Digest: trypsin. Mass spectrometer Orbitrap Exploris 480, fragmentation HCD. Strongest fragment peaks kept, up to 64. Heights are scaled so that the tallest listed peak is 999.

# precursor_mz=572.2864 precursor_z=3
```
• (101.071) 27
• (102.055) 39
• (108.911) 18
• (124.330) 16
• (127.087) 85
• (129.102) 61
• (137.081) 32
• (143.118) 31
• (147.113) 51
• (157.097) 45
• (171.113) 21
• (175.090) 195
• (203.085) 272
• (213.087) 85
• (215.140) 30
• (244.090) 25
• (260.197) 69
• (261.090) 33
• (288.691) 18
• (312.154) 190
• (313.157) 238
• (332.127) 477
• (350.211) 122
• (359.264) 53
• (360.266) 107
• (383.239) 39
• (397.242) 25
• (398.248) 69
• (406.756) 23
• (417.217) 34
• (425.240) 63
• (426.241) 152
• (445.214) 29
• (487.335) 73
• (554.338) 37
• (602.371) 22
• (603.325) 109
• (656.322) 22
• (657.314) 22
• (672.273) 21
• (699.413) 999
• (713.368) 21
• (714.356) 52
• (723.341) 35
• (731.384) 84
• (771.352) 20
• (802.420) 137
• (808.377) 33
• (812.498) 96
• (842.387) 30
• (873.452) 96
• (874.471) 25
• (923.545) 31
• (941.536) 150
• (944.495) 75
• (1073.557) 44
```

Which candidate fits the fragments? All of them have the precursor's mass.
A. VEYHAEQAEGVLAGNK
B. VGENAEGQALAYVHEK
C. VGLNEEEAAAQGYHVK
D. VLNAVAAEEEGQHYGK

C; VGLNEEEAAAQGYHVK. Ion matches (b and y): 2 for A, 3 for B, 11 for C and 2 for D.

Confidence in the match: secure
Explained peaks:
147.11: y1 +K
383.24: y3 +HV
603.33: y5 +GY
731.38: y6 +Q
802.42: y7 +A
873.45: y8 +A
944.50: y9 +A
723.34: y13^2
157.10: b2 +VG
771.35: b7
842.39: b8 +A
714.36: y6-NH3
657.31: y12-H2O^2
129.10: a2
101.07: imm. Q
102.06: imm. E
Probably mixed in: AMEIPDAIRK/2 at m/z 572.31, with b2 203.09, b3 332.13, b4 445.21, y4 487.34, y6 699.41, y7 812.50, y8 941.54